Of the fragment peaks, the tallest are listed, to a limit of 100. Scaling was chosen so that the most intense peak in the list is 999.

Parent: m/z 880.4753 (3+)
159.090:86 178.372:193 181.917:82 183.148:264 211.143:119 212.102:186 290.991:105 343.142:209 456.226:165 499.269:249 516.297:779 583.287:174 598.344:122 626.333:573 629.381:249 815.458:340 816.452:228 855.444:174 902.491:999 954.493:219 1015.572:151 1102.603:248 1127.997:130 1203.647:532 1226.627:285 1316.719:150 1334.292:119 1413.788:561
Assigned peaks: y4 (516.297), y5 +L (629.381), y6 +W (815.458), y7 +S (902.491), y8 +I (1015.572), y9 +S (1102.603), y10 +T (1203.647), y11 +I (1316.719), y12 +P (1413.788), b2 +PN (212.102), b3 +M (343.142), b4 +I (456.226), b6 +GI (626.333), b8 +TQ (855.444), b9 +V (954.493), b12 +GSQ (1226.627), y4-NH3 (499.269), int(PI-CO) (183.148), int(PI) (211.143), imm W (159.090)
Potential peptides:
* PNMIGITQVGSQPITSISWLPMLR (confidence 0.99)
Molecular formula: C118H195N31O33S2
Monoisotopic mass: 2638.3975 Da
Error: +2.5 ppm
Explained intensity: 85%
Cleavages seen: 15 of 23
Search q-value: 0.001
Precursor neutral mass: 2638.404 Da
Residues whose order the peaks leave open: P1-N2, G5-I6, T7-Q8, G10-Q12, P21-R24

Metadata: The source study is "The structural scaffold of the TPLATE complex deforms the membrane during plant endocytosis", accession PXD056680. Taxonomy: Arabidopsis thaliana. Proteolysis was carried out with trypsin.